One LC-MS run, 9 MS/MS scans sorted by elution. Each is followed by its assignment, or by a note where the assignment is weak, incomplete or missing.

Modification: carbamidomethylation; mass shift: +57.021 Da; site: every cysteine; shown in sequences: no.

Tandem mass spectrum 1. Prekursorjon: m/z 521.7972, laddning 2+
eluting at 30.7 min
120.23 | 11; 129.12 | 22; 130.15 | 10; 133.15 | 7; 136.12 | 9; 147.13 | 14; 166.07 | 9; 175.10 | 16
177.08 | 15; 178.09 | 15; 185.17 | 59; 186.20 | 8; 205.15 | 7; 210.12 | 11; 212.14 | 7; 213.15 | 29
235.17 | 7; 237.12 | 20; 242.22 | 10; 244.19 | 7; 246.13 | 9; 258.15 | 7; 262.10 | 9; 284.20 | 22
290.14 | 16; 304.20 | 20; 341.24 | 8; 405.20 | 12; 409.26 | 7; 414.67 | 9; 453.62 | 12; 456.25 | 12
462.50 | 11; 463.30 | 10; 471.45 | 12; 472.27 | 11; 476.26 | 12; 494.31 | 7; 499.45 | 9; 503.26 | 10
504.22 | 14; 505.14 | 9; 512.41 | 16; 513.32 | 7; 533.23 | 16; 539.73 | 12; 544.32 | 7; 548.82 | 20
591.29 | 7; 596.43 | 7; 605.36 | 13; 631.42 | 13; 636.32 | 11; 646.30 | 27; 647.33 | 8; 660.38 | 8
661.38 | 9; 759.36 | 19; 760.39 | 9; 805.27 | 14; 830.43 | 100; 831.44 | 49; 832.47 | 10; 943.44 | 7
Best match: VIALINDQ[+0.9840]R
Chance of being right: 98%
Theoretical neutral mass: 1041.5819 Da
Share of listed intensity explained: 42%
Source protein: Amyloid beta precursor like protein 1 (APLP1, P51693)
Fragment ions:
175.10,y1 +R
304.20,y2 +Q[+0.9840]
533.23,y4 +ND
646.30,y5 +I
759.36,y6 +L
830.43,y7 +A
943.44,y8 +I
213.15,b2 +VI
284.20,b3 +A
258.15,y4-H2O²⁺
185.17,a2
596.43,a6
647.33,y5 isotope
760.39,y6 isotope
831.44,y7 isotope

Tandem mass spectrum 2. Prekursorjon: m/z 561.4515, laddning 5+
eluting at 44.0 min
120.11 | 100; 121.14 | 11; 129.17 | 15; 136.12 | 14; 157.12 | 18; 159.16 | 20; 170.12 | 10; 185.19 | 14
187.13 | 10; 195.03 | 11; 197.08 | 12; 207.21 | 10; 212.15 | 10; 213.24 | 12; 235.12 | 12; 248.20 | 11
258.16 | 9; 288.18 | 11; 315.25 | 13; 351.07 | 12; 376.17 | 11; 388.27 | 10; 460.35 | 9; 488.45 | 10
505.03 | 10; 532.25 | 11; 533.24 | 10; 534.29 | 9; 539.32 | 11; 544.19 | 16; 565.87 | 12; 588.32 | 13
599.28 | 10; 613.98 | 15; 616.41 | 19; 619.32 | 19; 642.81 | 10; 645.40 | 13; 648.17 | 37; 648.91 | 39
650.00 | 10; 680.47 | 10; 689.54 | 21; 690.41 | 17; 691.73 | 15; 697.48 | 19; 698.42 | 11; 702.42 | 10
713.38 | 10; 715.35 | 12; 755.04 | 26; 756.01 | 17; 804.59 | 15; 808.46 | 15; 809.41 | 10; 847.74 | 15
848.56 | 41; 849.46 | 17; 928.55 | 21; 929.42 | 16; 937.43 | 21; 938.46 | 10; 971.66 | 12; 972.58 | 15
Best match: WQQ[+0.9840]GN[+0.9840]VFSCSVMHEALHNHYTQK
Chance of being right: 60%
Alternatives: WQ[+0.9840]Q[+0.9840]GNVFSCSVMHEALHNHYTQK (confidence 5%); WQ[+0.9840]QGN[+0.9840]VFSCSVMHEALHNHYTQK (confidence 5%); WQQ[+0.9840]GNVFSCSVMHEALHN[+0.9840]HYTQK (confidence 5%)
The doubt is over which residue is modified.
Fragment ions (first sequence):
376.17,y3 +TQK
539.32,y4 +Y
689.54,y11²⁺
755.04,y12²⁺ +M
804.59,y13²⁺ +V
971.66,y16²⁺ +SCS
315.25,b2 +WQ
616.41,b5 +Q[+0.9840]GN[+0.9840]
715.35,b6 +V
258.16,y2-NH3
648.17,b11²⁺ or y16³⁺
120.11,imm F
136.12,imm Y
159.16,imm W

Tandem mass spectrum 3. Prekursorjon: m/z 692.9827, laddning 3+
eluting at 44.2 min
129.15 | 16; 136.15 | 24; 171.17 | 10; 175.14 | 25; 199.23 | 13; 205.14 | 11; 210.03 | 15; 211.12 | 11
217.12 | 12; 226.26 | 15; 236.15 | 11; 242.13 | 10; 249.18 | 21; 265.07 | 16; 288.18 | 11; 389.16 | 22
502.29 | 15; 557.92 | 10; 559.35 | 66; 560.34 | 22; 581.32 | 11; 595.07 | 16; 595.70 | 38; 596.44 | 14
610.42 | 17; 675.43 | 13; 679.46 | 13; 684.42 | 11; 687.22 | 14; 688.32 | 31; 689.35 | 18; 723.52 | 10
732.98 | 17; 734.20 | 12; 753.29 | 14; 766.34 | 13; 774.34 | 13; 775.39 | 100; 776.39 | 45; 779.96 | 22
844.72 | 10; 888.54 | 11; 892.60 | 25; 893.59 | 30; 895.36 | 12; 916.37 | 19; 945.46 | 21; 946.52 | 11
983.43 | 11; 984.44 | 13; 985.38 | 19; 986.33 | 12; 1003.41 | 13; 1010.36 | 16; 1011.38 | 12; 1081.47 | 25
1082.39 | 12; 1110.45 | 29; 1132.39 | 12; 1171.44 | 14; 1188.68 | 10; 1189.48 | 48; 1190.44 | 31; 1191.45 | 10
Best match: YPGPQ[+0.9840]AEGDSEGLSQ[+0.9840]GLVDR
Chance of being right: 85%
Theoretical neutral mass: 2075.9284 Da
Share of listed intensity explained: 52%
Source protein: Chromogranin-A (CHGA, P10645)
Fragment ions:
175.14,y1 +R
389.16,y3 +VD
502.29,y4 +L
559.35,y5 +G
688.32,y6 +Q[+0.9840]
775.39,y7 +S
888.54,y8 +L
945.46,y9 +G
581.32,y11²⁺ +SE
916.37,b9
1003.41,b10 +S
1132.39,b11 +E
1189.48,b12 +G
595.70,b12²⁺
985.38,b10-H2O
1171.44,b12-H2O
687.22,precursor-H2O³⁺
136.15,imm Y
560.34,y5 isotope
689.35,y6 isotope
776.39,y7 isotope
946.52,y9 isotope
986.33,b10-H2O isotope
1190.44,b12 isotope

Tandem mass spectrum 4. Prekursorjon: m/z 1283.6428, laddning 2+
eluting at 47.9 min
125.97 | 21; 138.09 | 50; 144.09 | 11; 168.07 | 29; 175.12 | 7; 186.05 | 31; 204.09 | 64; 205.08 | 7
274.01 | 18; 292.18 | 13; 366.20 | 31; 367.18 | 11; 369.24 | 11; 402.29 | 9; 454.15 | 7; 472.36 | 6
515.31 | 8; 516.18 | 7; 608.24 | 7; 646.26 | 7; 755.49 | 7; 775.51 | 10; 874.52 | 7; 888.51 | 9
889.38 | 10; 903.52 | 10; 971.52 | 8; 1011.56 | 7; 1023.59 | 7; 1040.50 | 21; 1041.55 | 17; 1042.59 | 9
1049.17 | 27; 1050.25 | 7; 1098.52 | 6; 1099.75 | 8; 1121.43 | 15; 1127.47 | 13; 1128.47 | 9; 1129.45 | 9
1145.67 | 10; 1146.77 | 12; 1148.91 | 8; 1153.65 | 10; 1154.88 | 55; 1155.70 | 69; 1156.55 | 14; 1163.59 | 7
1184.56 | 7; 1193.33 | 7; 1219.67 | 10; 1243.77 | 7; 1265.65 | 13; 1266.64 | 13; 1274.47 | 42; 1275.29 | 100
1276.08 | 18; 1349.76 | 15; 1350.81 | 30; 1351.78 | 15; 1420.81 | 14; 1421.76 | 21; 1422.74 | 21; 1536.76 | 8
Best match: QKPDGVFQ[+0.9840]EDAPVIHQEMIGGLR selected as M+1
Chance of being right: 85%
Theoretical neutral mass: 2564.2693 Da
Share of listed intensity explained: 28%
Source protein: Complement C3 (C3, P01024)
Fragment ions:
175.12,y1 +R
402.29,y4 +GGL
515.31,y5 +I
646.26,y6 +M
775.51,y7 +E
903.52,y8 +Q
1040.50,y9 +H
1153.65,y10 +I
1349.76,y12 +PV
1420.81,y13 +A
1049.17,y19²⁺
1154.88,y21²⁺ +PD
1145.67,b10
1023.59,y9-NH3
888.51,y16-H2O²⁺
1011.56,y18-H2O²⁺
608.24,b6-NH3
755.49,b7-NH3
1127.47,b10-H2O
1274.47,precursor-H2O²⁺
1041.55,y9 isotope

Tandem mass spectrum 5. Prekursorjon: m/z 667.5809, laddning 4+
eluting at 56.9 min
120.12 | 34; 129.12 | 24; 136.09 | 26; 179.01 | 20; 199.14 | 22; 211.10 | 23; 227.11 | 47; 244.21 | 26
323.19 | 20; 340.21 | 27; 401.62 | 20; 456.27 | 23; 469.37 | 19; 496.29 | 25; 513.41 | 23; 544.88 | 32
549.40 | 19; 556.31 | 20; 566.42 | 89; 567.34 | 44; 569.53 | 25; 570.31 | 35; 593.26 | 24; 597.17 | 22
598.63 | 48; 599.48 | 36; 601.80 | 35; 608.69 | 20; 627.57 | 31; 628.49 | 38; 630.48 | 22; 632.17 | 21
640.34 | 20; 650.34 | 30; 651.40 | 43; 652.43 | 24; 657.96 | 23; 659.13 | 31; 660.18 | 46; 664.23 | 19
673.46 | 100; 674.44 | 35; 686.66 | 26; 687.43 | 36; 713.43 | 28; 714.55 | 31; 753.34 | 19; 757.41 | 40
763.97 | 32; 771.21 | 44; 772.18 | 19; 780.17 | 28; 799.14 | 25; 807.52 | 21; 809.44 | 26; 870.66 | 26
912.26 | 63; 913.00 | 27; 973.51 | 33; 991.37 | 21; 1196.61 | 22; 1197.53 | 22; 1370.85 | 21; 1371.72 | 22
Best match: GDKGDPGVGERGPPGPQGPPGPPGPSFR selected as M+1
Chance of being right: 60%
Fragment ions:
757.41,y7
771.21,y16²⁺
870.66,y27³⁺
570.31,b6
912.26,b10
340.21,b4-H2O
651.40,b14-H2O²⁺
456.27,b5-NH3 or y9²⁺
660.18,y6 or b14²⁺
120.12,imm F

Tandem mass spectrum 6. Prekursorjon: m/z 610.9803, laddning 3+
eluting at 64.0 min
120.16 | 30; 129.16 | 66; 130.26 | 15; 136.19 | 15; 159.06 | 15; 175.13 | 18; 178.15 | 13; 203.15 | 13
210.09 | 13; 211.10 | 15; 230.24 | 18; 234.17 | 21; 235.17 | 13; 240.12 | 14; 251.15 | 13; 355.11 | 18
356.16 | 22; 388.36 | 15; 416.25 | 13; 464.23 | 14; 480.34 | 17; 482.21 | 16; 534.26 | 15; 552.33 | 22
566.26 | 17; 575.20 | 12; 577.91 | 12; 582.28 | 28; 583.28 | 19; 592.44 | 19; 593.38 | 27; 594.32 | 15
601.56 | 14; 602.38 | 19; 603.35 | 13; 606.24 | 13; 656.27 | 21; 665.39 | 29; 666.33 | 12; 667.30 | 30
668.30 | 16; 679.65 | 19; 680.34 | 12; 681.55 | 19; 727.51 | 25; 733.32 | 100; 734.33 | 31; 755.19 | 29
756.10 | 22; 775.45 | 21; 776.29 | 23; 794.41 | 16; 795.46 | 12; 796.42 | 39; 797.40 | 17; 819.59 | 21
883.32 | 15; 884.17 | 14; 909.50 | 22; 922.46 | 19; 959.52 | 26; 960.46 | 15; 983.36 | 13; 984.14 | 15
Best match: HLDSVLQ[+0.9840]QLQ[+0.9840]TEVYR
Chance of being right: 85%
Alternatives: HLDSVLQQ[+0.9840]LQ[+0.9840]TEVYR (confidence 10%)
The doubt is over which residue is modified.
Theoretical neutral mass: 1829.9159 Da
Share of listed intensity explained: 31%
Source protein: Insulin-like growth factor-binding protein 6 (IGFBP6, P24592)
Fragment ions (first sequence):
175.13,y1 +R
566.26,y4 +EVY
667.30,y5 +T
796.42,y6 +Q[+0.9840]
909.50,y7 +L
733.32,y12²⁺
251.15,b2 +HL
552.33,b5 +DSV
665.39,b6 +L
794.41,b7 +Q[+0.9840]
922.46,b8 +Q
534.26,b5-H2O
136.19,imm Y
666.33,b6 isotope
668.30,y5 isotope
797.40,y6 isotope

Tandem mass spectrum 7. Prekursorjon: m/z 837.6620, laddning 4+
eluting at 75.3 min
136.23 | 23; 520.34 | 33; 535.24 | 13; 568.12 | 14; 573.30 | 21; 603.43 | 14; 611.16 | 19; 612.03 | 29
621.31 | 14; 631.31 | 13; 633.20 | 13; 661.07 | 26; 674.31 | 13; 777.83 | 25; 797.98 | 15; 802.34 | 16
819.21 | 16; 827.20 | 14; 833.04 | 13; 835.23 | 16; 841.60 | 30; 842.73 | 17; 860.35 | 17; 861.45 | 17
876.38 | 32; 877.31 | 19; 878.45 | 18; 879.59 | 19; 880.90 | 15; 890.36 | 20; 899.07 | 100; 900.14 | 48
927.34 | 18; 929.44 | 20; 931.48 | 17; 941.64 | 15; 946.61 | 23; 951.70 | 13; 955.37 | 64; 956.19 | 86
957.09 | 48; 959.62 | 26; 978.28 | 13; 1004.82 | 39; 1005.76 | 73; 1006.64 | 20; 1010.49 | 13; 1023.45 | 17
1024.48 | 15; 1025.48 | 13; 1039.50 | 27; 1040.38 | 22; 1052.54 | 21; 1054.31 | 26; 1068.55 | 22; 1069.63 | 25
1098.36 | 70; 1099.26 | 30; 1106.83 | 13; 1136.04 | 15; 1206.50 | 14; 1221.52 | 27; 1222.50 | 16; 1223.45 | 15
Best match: RM[+15.9949]PCAEDYLSVVLN[+0.9840]QLCVLHEKTPVSDR selected as M+1
Chance of being right: 70%
Alternatives: RM[+15.9949]PCAEDYLSVVLNQ[+0.9840]LCVLHEKTPVSDR selected as M+1 (confidence 10%)
Source protein: Albumin (ALB, P02768)
Fragment ions (first sequence):
573.30,y5
674.31,y6 +T
802.34,y7 +K
931.48,y8 +E
1068.55,y9 +H
841.60,y14²⁺
899.07,y15²⁺ +N[+0.9840]
955.37,y16²⁺ +L
1004.82,y17²⁺ +V
1098.36,y19²⁺ +SV
876.38,b7
1039.50,b8 +Y
520.34,b8²⁺
1221.52,b10-H2O
136.23,imm Y
877.31,b7 isotope
1040.38,b8 isotope
1222.50,b10-H2O isotope

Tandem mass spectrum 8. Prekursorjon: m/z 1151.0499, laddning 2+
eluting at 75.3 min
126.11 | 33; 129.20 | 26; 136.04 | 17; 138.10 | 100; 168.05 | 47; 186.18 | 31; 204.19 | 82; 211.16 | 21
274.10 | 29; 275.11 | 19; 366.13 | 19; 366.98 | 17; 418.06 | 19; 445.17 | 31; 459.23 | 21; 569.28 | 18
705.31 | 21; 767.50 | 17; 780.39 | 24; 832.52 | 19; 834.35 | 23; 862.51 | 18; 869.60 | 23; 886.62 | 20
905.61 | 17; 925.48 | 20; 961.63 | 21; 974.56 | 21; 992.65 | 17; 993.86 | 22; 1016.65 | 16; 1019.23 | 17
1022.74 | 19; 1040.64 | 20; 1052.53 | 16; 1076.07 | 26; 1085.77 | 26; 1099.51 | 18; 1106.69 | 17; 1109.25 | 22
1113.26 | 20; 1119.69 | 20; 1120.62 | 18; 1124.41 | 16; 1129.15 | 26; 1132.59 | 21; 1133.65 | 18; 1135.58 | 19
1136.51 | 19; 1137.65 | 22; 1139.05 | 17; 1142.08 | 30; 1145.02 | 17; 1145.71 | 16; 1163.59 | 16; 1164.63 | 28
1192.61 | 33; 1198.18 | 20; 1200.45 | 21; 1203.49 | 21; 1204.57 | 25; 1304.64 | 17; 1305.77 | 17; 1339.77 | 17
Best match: SDLEMQ[+0.9840]YETLQ[+0.9840]EELMALKK
Chance of being right: 55%
Fragment ions:
459.23,y4
832.52,y7 +ELM
961.63,y8 +E
1203.49,y10 +LQ[+0.9840]
1304.64,y11 +T
445.17,b4
705.31,b6 +MQ[+0.9840]
129.20,y1-H2O
1142.08,precursor-H2O²⁺
136.04,imm Y
1305.77,y11 isotope

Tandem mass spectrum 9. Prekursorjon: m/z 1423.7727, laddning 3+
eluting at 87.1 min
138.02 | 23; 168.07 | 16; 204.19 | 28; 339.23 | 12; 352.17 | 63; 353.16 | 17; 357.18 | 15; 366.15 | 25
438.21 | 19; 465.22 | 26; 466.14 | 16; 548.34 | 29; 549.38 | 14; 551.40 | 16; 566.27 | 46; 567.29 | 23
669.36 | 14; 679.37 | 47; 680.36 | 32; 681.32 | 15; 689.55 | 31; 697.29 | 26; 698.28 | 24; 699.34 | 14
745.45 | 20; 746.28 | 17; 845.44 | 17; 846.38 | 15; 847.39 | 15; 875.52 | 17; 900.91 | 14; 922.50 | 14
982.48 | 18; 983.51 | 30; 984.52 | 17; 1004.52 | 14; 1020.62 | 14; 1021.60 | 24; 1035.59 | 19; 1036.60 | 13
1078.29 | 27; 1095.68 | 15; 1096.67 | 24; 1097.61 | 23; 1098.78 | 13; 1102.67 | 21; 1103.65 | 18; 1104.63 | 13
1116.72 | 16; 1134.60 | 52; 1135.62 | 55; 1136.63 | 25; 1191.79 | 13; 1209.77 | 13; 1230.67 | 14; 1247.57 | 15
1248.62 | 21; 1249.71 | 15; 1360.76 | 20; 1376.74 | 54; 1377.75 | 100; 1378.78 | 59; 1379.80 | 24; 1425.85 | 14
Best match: TIHLTMPQLVLQGSYDLQDLLAQAELPAILHTELNLQ[+0.9840]K
Chance of being right: 35%
Alternatives: TIHLTMPQLVLQGSYDLQDLLAQAELPAILHTELNLQK selected as M+1 (confidence 25%); TIHLTMPQLVLQGSYDLQDLLAQAELPAILHTELN[+0.9840]LQK (confidence 15%); TIHLTMPQLVLQGSYDLQ[+0.9840]DLLAQAELPAILHTELNLQK (confidence 5%)
Fragment ions (first sequence):
745.45,y6
983.51,y8 +HT
1096.67,y9 +L
1209.77,y10 +I
1377.75,y12 +PA
689.55,y12²⁺
352.17,b3 +TIH
465.22,b4 +L
566.27,b5 +T
697.29,b6 +M
922.50,b8 +PQ
1035.59,b9 +L
1134.60,b10 +V
1247.57,b11 +L
1360.76,y12-NH3
548.34,b5-H2O
679.37,b6-H2O
1230.67,b11-NH3
669.36,a6
1191.79,y32³⁺ or y10-H2O
353.16,b3 isotope
549.38,b5-H2O isotope
567.29,b5 isotope
984.52,y8 isotope
1036.60,b9 isotope
1378.78,y12 isotope

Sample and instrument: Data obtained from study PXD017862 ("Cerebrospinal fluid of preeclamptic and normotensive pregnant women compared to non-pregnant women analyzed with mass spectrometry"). Source organism: Homo sapiens. CSF (1 mL) taken before anesthetic administration, centrifuged within one hour, stored at -80 °C; label-free LC-MS/MS on an Orbitrap Fusion Lumos. The sample: material: cerebrospinal fluid. The protease used was trypsin. The instrument was Orbitrap Fusion Lumos, and the fragmentation method was HCD. The fragment scans are low resolution (about ±0.5 m/z).